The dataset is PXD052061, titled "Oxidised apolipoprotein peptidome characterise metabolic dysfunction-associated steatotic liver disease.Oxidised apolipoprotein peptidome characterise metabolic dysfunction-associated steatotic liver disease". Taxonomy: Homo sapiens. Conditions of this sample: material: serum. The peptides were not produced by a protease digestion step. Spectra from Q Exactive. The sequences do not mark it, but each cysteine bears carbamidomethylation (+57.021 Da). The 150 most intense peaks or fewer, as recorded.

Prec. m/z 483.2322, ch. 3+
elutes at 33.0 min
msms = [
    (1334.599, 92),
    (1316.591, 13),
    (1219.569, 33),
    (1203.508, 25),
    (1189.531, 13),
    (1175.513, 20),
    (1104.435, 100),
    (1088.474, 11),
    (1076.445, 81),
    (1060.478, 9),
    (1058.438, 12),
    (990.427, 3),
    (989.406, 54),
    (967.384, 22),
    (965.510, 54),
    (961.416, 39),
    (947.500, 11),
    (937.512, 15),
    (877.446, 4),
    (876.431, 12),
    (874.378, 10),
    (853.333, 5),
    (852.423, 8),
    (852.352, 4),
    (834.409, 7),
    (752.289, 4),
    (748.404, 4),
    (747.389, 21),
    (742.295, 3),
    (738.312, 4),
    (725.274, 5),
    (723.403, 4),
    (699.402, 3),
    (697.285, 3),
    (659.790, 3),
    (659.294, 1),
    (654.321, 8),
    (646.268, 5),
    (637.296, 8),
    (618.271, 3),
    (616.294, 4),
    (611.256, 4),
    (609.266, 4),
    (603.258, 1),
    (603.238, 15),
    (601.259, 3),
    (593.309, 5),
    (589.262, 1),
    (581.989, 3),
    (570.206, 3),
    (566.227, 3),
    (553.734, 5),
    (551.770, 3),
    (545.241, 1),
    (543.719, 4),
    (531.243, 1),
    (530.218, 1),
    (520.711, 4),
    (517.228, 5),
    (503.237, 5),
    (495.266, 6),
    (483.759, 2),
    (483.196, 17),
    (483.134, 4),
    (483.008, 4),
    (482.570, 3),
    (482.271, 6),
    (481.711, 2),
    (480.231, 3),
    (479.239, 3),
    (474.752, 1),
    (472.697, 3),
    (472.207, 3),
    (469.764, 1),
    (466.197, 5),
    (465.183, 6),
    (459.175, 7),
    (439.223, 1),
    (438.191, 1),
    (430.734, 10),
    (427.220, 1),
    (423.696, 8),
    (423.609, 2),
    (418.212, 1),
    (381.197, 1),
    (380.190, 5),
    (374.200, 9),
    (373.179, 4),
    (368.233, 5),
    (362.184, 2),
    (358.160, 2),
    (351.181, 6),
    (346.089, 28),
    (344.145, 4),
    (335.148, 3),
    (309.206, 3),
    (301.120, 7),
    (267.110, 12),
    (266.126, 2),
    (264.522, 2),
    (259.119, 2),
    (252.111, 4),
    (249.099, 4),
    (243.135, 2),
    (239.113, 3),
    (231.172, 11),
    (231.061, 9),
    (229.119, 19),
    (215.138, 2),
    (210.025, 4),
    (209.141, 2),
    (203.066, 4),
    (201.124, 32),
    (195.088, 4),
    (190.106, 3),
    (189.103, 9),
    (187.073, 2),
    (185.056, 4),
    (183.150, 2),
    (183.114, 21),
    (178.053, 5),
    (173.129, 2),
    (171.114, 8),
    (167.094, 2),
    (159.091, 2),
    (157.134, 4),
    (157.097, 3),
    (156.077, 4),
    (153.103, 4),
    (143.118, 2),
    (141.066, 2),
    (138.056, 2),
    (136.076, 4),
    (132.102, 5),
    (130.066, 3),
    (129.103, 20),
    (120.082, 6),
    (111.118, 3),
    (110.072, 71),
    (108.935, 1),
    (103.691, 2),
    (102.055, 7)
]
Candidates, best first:
1. LDDDLEHQGGHVL	near certain
Mods: none | Molecular formula: C61H94N18O23 | Precursor error: +0.6 ppm | Bond coverage: 9 of 12 | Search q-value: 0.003 | Taxon: Homo sapiens | Order not shown by the fragments: H7-G10
Annotation:
mz,ion
102.055,imm E
110.072,imm H
132.102,y1
201.124,a2
229.119,b2
231.172,y2
252.111,GGH internal
344.145,b3
346.089,DDD internal
351.181,GGHV internal
358.160,DLE internal
368.233,y3
374.200,y7²⁺
459.175,b4
495.266,y9²⁺
593.309,y6-NH3
609.266,b11²⁺
659.294,y12-NH3²⁺
747.389,y7
876.431,y8
1219.569,y11
1316.591,b12
1334.599,y12